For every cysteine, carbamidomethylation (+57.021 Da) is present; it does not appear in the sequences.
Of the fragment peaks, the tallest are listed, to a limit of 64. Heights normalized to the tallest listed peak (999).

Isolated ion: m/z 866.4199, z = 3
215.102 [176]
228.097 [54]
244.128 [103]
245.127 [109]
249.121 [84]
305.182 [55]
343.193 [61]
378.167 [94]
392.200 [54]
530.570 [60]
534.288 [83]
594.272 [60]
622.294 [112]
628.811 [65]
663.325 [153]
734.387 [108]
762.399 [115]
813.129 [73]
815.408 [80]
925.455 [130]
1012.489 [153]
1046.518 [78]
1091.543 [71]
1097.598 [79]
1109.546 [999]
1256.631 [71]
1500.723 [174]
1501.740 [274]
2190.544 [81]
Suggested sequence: VDYETFVDKPFFPSYVETQSAK (prob. 99%)
Modifications: none | Calculated mass: 2596.2373 Da | Error: +0.2 ppm | Share of listed intensity explained: 71% | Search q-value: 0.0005 | Protein: Pectin or pectate lyase-like protein Polysaccharide lyase family 1 (Fjoh_4098, A5FCG0) | Residues the ladder does not order: V1-D2, E4-K9, P10-F11, T18-Q19, S20-K22
Fragment annotation: 215.102 [b2], 244.128 [int(DK)], 245.127 [int(PF)], 249.121 [int(TF)], 305.182 [y3], 378.167 [b3], 392.200 [int(PFF)], 534.288 [y5], 628.811 [y11^2], 663.325 [y6], 762.399 [y7], 925.455 [y8], 1012.489 [y9], 1091.543 [y10-18], 1109.546 [y10], 1256.631 [y11], 1500.723 [y13]

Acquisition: The sample originates from Flavobacterium johnsoniae. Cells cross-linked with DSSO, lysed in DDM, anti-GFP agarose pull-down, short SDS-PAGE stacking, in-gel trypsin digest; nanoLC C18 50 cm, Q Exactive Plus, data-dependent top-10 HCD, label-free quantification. enzyme=trypsin. MS used: Q Exactive Plus. The peak lists were processed by MaxQuant, which moves fragments of known charge to their 1+ m/z.